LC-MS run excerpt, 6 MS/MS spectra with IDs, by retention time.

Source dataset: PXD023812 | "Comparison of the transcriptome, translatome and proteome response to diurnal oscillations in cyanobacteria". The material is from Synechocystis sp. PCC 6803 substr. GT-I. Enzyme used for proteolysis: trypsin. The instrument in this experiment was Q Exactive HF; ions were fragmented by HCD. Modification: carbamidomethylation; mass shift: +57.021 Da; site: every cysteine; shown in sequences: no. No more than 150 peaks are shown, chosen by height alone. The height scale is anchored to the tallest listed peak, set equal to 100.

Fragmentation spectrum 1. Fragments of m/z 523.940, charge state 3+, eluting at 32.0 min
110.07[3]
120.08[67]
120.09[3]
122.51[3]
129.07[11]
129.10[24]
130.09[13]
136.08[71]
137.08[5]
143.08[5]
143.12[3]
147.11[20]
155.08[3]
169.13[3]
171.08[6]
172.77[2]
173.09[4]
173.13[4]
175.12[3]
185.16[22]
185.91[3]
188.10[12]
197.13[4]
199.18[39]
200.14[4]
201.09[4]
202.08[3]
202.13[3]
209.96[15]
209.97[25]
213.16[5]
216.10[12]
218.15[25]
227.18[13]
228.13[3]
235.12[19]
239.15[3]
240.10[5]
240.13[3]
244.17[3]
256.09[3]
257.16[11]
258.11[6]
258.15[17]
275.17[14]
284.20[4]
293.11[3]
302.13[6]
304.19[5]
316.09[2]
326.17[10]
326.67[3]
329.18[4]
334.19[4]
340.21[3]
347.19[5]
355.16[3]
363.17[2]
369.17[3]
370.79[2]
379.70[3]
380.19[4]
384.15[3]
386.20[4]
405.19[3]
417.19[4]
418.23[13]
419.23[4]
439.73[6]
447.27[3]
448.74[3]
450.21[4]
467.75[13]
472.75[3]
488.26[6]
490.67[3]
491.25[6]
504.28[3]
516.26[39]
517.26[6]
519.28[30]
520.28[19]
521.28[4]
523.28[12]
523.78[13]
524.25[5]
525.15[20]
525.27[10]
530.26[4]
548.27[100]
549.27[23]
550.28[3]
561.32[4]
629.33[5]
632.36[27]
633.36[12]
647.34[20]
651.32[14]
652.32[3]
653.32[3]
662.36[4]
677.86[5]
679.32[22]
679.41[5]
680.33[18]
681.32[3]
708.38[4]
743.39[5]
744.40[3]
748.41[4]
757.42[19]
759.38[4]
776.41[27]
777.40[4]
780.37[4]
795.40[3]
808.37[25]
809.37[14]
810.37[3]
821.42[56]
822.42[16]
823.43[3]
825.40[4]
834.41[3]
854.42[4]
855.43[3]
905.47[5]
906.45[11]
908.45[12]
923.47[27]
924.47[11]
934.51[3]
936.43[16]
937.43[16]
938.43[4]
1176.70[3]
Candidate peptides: {"NTPHVINFVGSEQK": "99%"}
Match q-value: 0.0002
Precursor neutral mass: 1568.798 Da
Identified fragments: 110.07 imm H, 120.08 imm F, 129.10 y1-H2O, 130.09 y1-NH3, 147.11 y1, 188.10 a2, 216.10 b2, 257.16 y2-H2O, 258.15 y2-NH3, 275.17 y2, 334.19 int(PHV), 379.70 b7-H2O++, 380.19 b7-NH3++, 386.20 y3-H2O, 447.27 int(PHVI), 450.21 b4, 491.25 y4, 530.26 y5-H2O, 548.27 y5, 549.27 y5 M+1, 550.28 y5 M+2, 561.32 int(PHVIN), 629.33 y11++, 647.34 y6, 662.36 b6, 677.86 y12++, 708.38 int(PHVINF), 748.41 a7, 759.38 b7-NH3, 776.41 b7, 777.40 b7 M+1, 905.47 b8-H2O, 906.45 b8-NH3, 908.45 y8, 923.47 b8, 924.47 b8 M+1

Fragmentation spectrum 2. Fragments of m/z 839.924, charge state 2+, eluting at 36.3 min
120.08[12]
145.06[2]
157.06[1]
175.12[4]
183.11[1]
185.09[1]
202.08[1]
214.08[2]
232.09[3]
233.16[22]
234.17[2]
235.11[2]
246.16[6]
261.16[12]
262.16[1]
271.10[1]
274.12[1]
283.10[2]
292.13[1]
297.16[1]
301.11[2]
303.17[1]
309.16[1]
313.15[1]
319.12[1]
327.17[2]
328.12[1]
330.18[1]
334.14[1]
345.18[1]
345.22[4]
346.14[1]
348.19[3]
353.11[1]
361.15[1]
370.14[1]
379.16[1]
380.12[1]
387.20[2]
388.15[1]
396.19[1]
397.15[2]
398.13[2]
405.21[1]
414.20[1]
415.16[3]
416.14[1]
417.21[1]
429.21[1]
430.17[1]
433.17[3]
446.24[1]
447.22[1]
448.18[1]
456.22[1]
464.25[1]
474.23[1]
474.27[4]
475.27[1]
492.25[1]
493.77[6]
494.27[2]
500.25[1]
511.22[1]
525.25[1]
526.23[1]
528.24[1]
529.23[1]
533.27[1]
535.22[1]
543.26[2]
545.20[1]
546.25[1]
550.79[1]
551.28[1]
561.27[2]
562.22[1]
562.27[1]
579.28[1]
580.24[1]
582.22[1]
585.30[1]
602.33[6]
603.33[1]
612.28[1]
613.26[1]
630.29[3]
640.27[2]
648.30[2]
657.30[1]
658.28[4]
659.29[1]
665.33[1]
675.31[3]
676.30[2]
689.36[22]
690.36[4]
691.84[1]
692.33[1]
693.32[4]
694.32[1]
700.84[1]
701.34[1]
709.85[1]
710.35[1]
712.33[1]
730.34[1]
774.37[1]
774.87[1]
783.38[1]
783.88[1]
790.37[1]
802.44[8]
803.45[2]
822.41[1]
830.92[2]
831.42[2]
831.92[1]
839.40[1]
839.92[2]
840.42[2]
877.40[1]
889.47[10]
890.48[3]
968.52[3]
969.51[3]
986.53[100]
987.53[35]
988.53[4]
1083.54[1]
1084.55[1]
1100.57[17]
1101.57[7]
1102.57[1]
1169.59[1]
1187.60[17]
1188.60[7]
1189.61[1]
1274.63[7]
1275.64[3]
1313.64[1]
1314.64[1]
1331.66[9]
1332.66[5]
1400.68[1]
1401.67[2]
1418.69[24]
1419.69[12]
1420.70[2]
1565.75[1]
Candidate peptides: {"LFSGSSNPSLSQEVAR": "99%"}
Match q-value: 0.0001
Precursor neutral mass: 1677.833 Da
Identified fragments: 120.08 imm F, 145.06 int(SG), 175.12 y1, 185.09 int(PS), 202.08 int(SN), 214.08 int(SGS-H2O), 232.09 int(SGS), 233.16 a2, 234.17 a2 M+1, 235.11 int(FS), 246.16 y2, 261.16 b2, 262.16 b2 M+1, 274.12 int(FSG-H2O), 292.13 int(FSG), 319.12 int(SGSS), 330.18 b3-H2O, 345.22 y3, 346.14 int(GSSN), 348.19 b3, 379.16 int(FSGS), 387.20 b4-H2O, 405.21 b4, 464.25 a5, 474.23 b5-H2O, 474.27 y4, 475.27 y4 M+1, 492.25 b5, 493.77 y9++, 494.27 y9++ M+1, 550.79 y10++, 551.28 a6, 561.27 b6-H2O, 562.27 b6-H2O M+1, 579.28 b6, 585.30 y5-NH3, 602.33 y5, 603.33 y5 M+1, 665.33 a7, 675.31 b7-H2O, 676.30 b7-NH3, 689.36 y6, 690.36 y6 M+1, 693.32 b7, 694.32 b7 M+1, 700.84 y14-H2O++, 701.34 y14-H2O++ M+1, 709.85 y14++, 710.35 y14++ M+1, 774.37 y15-H2O++, 774.87 y15-H2O++ M+1, 783.38 y15++, 783.88 y15++ M+1, 790.37 b8, 802.44 y7, 803.45 y7 M+1, 830.92 prec-H2O++, 831.42 prec-H2O++ M+1, 831.92 prec-H2O++ M+2, 839.92 prec++, 840.42 prec++ M+1, 877.40 b9, 889.47 y8, 890.48 y8 M+1, 968.52 y9-H2O, 969.51 y9-NH3, 986.53 y9, 987.53 y9 M+1, 988.53 y9 M+2, 1083.54 y10-NH3, 1084.55 y10-NH3 M+1, 1100.57 y10, 1101.57 y10 M+1, 1102.57 y10 M+2, 1169.59 y11-H2O, 1187.60 y11, 1188.60 y11 M+1, 1189.61 y11 M+2, 1274.63 y12, 1275.64 y12 M+1, 1313.64 y13-H2O, 1314.64 y13-H2O M+1, 1331.66 y13, 1332.66 y13 M+1, 1400.68 y14-H2O, 1401.67 y14-NH3, 1418.69 y14, 1419.69 y14 M+1, 1420.70 y14 M+2, 1565.75 y15

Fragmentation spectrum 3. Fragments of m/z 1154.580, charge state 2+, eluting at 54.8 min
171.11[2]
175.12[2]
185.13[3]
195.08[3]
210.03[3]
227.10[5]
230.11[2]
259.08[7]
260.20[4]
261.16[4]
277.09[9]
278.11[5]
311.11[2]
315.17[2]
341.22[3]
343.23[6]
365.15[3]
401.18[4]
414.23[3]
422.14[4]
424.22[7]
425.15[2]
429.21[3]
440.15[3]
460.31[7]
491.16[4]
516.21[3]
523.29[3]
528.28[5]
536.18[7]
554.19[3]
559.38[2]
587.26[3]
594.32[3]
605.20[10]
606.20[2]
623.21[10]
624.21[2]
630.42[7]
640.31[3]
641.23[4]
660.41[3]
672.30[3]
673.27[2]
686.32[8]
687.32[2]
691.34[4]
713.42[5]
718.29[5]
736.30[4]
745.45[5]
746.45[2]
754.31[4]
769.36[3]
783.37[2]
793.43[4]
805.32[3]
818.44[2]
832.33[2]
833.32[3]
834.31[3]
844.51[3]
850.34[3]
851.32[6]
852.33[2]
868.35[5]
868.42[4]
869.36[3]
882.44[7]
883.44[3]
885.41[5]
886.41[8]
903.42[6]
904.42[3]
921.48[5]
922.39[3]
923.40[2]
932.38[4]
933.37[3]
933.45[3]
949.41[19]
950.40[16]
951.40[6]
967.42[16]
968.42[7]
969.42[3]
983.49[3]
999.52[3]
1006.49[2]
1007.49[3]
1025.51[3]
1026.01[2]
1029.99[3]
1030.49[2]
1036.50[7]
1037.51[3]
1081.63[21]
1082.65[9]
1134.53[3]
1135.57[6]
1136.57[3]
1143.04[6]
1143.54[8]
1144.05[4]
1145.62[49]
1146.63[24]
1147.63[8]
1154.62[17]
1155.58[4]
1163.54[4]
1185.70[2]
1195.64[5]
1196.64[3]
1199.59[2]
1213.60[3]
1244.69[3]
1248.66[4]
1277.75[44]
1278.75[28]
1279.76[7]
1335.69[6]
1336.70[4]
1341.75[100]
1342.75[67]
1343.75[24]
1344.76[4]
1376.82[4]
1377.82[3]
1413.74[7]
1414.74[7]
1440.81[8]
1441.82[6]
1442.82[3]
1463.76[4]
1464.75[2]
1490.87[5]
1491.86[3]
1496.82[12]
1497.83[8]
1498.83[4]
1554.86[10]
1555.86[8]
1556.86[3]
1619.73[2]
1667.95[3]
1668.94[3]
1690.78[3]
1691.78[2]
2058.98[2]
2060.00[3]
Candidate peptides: {"EM[+15.9949]YNSLNVPVPGM[+15.9949]VDAVTVLK": "99%"}
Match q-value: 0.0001
Precursor neutral mass: 2307.145 Da
Identified fragments: 171.11 int(AV), 259.08 b2-H2O, 260.20 y2, 277.09 b2, 278.11 int(YN), 311.11 int(M[+15.9949]Y), 315.17 int(NSL), 365.15 int(YNS), 401.18 int(VPGM[+15.9949]), 414.23 int(SLNV), 422.14 b3-H2O, 425.15 int(M[+15.9949]YN), 429.21 int(NSLN), 440.15 b3, 460.31 y4, 516.21 int(PGM[+15.9949]VD), 536.18 b4-H2O, 554.19 b4, 559.38 y5, 623.21 b5-H2O, 624.21 b5-H2O M+1, 630.42 y6, 641.23 b5, 736.30 b6-H2O, 745.45 y7, 746.45 y7 M+1, 754.31 b6, 844.51 y8, 850.34 b7-H2O, 851.32 b7-NH3, 852.33 b7-NH3 M+1, 868.35 b7, 869.36 b7 M+1, 903.42 b8-CH4SO, 904.42 b8-CH4SO M+1, 949.41 b8-H2O, 950.40 b8-NH3, 951.40 b8-NH3 M+1, 967.42 b8, 968.42 b8 M+1, 969.42 b8 M+2, 1081.63 y11-CH4SO, 1145.62 y11, 1146.63 y11 M+1, 1147.63 y11 M+2, 1163.54 b10, 1244.69 y12, 1277.75 y13-CH4SO, 1278.75 y13-CH4SO M+1, 1279.76 y13-CH4SO M+2, 1341.75 y13, 1342.75 y13 M+1, 1343.75 y13 M+2, 1344.76 y13 M+3, 1376.82 y14-CH4SO, 1377.82 y14-CH4SO M+1, 1440.81 y14, 1441.82 y14 M+1, 1442.82 y14 M+2, 1490.87 y15-CH4SO, 1554.86 y15, 1555.86 y15 M+1, 1556.86 y15 M+2, 1667.95 y16, 1668.94 y16 M+1

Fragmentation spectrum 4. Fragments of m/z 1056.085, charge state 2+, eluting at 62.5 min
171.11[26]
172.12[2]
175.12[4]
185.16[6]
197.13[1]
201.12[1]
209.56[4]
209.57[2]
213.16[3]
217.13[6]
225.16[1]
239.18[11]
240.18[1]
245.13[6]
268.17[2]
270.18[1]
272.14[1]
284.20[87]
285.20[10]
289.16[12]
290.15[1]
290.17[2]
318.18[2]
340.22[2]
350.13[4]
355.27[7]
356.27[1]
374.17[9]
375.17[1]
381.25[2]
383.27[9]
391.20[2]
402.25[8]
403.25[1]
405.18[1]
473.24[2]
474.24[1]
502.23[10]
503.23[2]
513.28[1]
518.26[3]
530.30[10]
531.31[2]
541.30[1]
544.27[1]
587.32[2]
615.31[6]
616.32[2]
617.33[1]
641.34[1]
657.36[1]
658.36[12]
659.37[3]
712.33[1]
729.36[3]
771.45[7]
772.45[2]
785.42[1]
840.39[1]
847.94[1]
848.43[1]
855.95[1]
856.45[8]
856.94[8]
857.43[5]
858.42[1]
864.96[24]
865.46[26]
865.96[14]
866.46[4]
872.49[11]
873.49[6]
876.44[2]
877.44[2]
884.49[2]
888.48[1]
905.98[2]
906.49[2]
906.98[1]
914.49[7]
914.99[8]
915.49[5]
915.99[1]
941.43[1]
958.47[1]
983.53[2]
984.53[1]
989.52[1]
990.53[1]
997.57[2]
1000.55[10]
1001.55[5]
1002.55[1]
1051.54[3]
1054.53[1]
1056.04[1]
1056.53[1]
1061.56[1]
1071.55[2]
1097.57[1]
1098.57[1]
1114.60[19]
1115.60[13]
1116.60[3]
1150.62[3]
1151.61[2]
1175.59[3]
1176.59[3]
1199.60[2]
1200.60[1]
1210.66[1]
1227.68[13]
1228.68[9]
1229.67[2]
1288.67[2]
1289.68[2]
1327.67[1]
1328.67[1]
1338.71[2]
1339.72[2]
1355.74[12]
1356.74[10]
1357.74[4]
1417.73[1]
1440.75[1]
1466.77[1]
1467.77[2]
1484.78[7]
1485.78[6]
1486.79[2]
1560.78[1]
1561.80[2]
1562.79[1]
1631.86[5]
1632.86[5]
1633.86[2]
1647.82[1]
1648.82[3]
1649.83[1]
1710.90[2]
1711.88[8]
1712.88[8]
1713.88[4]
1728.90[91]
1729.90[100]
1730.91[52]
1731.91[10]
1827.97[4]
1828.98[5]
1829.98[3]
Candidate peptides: {"AVIVPFEQLNQTLQQINR": "99%"}
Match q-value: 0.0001
Precursor neutral mass: 2110.155 Da
Identified fragments: 171.11 b2, 172.12 b2 M+1, 175.12 y1, 185.16 int(VI-CO), 197.13 int(VP), 213.16 int(VI), 217.13 int(PF-CO), 245.13 int(PF), 272.14 y2-NH3, 284.20 b3, 285.20 b3 M+1, 289.16 y2, 290.17 y2 M+1, 355.27 a4, 356.27 a4 M+1, 374.17 int(PFE), 375.17 int(PFE) M+1, 383.27 b4, 402.25 y3, 403.25 y3 M+1, 405.18 int(FEQ), 473.24 int(VPFE), 502.23 int(PFEQ), 503.23 int(PFEQ) M+1, 513.28 y4-NH3, 530.30 y4, 531.31 y4 M+1, 615.31 int(PFEQL), 616.32 int(PFEQL) M+1, 641.34 y5-NH3, 658.36 y5, 659.37 y5 M+1, 729.36 int(PFEQLN), 771.45 y6, 772.45 y6 M+1, 855.95 y14-H2O++, 856.45 y14-NH3++, 856.94 y14-NH3++ M+1, 864.96 y14++, 865.46 y14++ M+1, 865.96 y14++ M+2, 866.46 y14++ M+3, 872.49 y7, 873.49 y7 M+1, 884.49 b8, 905.98 y15-NH3++, 906.49 y15-NH3++ M+1, 906.98 y15-NH3++ M+2, 914.49 y15++, 914.99 y15++ M+1, 915.49 y15++ M+2, 915.99 y15++ M+3, 983.53 y8-NH3, 984.53 y8-NH3 M+1, 997.57 b9, 1000.55 y8, 1001.55 y8 M+1, 1002.55 y8 M+2, 1097.57 y9-NH3, 1098.57 y9-NH3 M+1, 1114.60 y9, 1115.60 y9 M+1, 1116.60 y9 M+2, 1210.66 y10-NH3, 1227.68 y10, 1228.68 y10 M+1, 1229.67 y10 M+2, 1338.71 y11-NH3, 1339.72 y11-NH3 M+1, 1355.74 y11, 1356.74 y11 M+1, 1357.74 y11 M+2, 1466.77 y12-H2O, 1467.77 y12-H2O M+1, 1484.78 y12, 1485.78 y12 M+1, 1486.79 y12 M+2, 1631.86 y13, 1632.86 y13 M+1, 1633.86 y13 M+2, 1710.90 y14-H2O, 1711.88 y14-NH3, 1712.88 y14-NH3 M+1, 1713.88 y14-NH3 M+2, 1728.90 y14, 1729.90 y14 M+1, 1730.91 y14 M+2, 1731.91 y14 M+3, 1827.97 y15, 1828.98 y15 M+1, 1829.98 y15 M+2
Another precursor seems to contribute: GEYLSGSQLDALSATVAEGNK [z=2] - 318.18 y3, 350.13 b3, 518.26 y5, 617.33 y6, 876.44 y9, 989.52 y10, 1175.59 y12, 1288.67 y13, 1560.78 y16, 1647.82 y17

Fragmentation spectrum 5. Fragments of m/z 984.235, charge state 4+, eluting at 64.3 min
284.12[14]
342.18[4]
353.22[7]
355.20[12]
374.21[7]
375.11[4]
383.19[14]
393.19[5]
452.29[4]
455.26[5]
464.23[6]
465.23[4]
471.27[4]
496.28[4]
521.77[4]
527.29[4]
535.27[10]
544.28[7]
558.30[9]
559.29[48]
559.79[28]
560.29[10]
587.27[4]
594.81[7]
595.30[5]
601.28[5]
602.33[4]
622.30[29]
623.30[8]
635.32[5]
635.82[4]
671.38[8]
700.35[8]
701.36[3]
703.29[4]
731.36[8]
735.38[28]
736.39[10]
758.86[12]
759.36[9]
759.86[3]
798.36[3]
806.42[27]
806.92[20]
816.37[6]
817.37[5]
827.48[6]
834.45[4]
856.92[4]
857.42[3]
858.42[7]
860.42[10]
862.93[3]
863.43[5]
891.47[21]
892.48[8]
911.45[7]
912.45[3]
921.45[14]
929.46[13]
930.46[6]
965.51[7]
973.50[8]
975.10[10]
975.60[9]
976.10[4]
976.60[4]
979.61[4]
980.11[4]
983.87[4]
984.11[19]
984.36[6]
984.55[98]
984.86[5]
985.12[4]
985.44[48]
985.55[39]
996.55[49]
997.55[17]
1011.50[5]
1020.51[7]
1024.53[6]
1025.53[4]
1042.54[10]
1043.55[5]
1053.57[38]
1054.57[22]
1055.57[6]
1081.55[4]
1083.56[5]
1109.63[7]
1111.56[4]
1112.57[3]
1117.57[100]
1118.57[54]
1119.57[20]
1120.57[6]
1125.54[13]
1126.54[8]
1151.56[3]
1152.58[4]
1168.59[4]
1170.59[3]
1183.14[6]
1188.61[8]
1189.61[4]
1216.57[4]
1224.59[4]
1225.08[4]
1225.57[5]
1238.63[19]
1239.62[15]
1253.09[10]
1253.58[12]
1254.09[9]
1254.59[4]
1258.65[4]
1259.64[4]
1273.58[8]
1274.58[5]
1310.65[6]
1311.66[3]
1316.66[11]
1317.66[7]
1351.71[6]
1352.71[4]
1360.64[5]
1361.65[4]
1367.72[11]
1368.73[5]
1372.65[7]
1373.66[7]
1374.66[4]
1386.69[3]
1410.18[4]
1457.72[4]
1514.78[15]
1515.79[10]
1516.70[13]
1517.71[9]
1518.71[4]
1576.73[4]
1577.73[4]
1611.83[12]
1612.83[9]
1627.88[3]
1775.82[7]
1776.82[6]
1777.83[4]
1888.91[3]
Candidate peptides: {"LISDGDVSAAISCAFSGTNIHALM[+15.9949]GIGAAPEGVISAAAM[+15.9949]R": "99%"}
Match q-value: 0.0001
Precursor neutral mass: 3932.911 Da
Identified fragments: 284.12 int(PEG), 375.11 int(SDGD), 383.19 int(PEGV), 393.19 y3, 464.23 y4, 465.23 y4 M+1, 471.27 y5-CH4SO, 496.28 int(PEGVI), 527.29 y11-CH4SO++, 535.27 y5, 558.30 y6-CH4SO, 559.29 y11++, 559.79 y11++ M+1, 560.29 y11++ M+2, 594.81 y12++, 595.30 y12++ M+1, 601.28 b6, 622.30 y6, 623.30 y6 M+1, 671.38 y7-CH4SO, 700.35 b7, 701.36 b7 M+1, 735.38 y7, 736.39 y7 M+1, 827.48 y9-CH4SO, 834.45 y8, 858.42 b9, 891.47 y9, 892.48 y9 M+1, 911.45 b10-H2O, 912.45 b10-H2O M+1, 929.46 b10, 930.46 b10 M+1, 1020.51 y10, 1024.53 b11-H2O, 1025.53 b11-H2O M+1, 1042.54 b11, 1043.55 b11 M+1, 1053.57 y11-CH4SO, 1054.57 y11-CH4SO M+1, 1055.57 y11-CH4SO M+2, 1111.56 b12-H2O, 1112.57 b12-H2O M+1, 1117.57 y11, 1118.57 y11 M+1, 1119.57 y11 M+2, 1120.57 y11 M+3, 1170.59 y24++, 1188.61 y12, 1189.61 y12 M+1, 1253.09 b25++, 1259.64 y13, 1316.66 y14, 1317.66 y14 M+1, 1360.64 b14, 1361.65 b14 M+1, 1576.73 b16-H2O, 1577.73 b16-H2O M+1

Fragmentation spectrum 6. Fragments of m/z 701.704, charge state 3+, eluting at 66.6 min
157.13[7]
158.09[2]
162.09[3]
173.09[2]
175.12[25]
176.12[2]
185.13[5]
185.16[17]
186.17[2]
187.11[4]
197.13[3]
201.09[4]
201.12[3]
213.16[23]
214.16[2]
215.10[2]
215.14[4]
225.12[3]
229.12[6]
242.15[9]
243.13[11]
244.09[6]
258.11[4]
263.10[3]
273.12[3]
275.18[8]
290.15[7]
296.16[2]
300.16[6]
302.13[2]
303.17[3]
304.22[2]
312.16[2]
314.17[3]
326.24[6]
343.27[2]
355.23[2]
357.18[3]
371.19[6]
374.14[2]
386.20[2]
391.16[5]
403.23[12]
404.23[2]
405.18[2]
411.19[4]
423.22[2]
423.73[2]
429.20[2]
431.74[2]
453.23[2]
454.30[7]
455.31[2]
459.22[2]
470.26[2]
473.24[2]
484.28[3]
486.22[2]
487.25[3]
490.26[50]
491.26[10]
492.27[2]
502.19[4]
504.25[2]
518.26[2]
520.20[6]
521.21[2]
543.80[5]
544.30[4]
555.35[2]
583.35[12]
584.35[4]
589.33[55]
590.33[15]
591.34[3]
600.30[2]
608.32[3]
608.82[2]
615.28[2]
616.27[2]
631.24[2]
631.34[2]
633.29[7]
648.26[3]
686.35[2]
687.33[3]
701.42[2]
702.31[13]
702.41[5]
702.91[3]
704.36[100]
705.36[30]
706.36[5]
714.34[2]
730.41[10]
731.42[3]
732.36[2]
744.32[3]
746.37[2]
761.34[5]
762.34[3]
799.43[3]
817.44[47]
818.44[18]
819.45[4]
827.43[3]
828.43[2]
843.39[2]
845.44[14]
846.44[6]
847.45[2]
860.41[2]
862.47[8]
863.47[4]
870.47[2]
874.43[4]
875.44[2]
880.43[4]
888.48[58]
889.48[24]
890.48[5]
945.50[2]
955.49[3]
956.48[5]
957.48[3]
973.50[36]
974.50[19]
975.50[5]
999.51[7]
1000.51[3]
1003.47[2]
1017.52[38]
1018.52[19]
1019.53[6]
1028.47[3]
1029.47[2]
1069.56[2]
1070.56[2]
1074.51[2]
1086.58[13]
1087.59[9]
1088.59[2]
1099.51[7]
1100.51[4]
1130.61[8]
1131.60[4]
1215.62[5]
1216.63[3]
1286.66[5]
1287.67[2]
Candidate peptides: {"VLLQEFDQLEALDVSLDR": "99%"}
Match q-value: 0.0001
Precursor neutral mass: 2102.090 Da
Identified fragments: 157.13 int(AL-CO), 158.09 y1-NH3, 173.09 int(EA-CO), 175.12 y1, 176.12 y1 M+1, 185.13 int(AL), 185.16 a2, 186.17 a2 M+1, 187.11 int(VS), 201.09 int(EA), 201.12 int(SL), 213.16 b2, 214.16 b2 M+1, 215.10 int(DV), 215.14 int(LE-CO), 225.12 int(LE-H2O), 229.12 int(LD), 242.15 int(LQ), 243.13 int(LE), 244.09 int(DQ), 258.11 int(QE), 263.10 int(FD), 273.12 y2-NH3, 290.15 y2, 296.16 int(LEA-H2O), 300.16 int(ALD), 302.13 int(DVS), 314.17 int(LEA), 326.24 b3, 355.23 int(LLQ), 357.18 int(DQL), 371.19 int(LQE), 386.20 y3-NH3, 391.16 int(FDQ), 403.23 y3, 404.23 y3 M+1, 405.18 int(QEF), 429.20 int(EALD), 454.30 b4, 455.31 b4 M+1, 473.24 y4-NH3, 484.28 int(LLQE), 486.22 int(DQLE), 490.26 y4, 491.26 y4 M+1, 492.27 y4 M+2, 504.25 int(FDQL), 518.26 int(LQEF), 520.20 int(QEFD), 521.21 int(QEFD) M+1, 555.35 a5, 583.35 b5, 584.35 b5 M+1, 589.33 y5, 590.33 y5 M+1, 591.34 y5 M+2, 686.35 y6-H2O, 687.33 y6-NH3, 704.36 y6, 705.36 y6 M+1, 706.36 y6 M+2, 730.41 b6, 731.42 b6 M+1, 799.43 y7-H2O, 817.44 y7, 818.44 y7 M+1, 819.45 y7 M+2, 827.43 b7-H2O, 845.44 b7, 846.44 b7 M+1, 847.45 b7 M+2, 870.47 y8-H2O, 880.43 y15-H2O++, 888.48 y8, 889.48 y8 M+1, 890.48 y8 M+2, 945.50 a8, 955.49 b8-H2O, 956.48 b8-NH3, 957.48 b8-NH3 M+1, 973.50 b8, 974.50 b8 M+1, 975.50 b8 M+2, 999.51 y9-H2O, 1000.51 y9-H2O M+1, 1017.52 y9, 1018.52 y9 M+1, 1019.53 y9 M+2, 1069.56 b9-NH3, 1070.56 b9-NH3 M+1, 1086.58 b9, 1087.59 b9 M+1, 1088.59 b9 M+2, 1130.61 y10, 1131.60 y10 M+1, 1215.62 b10, 1216.63 b10 M+1, 1286.66 b11, 1287.67 b11 M+1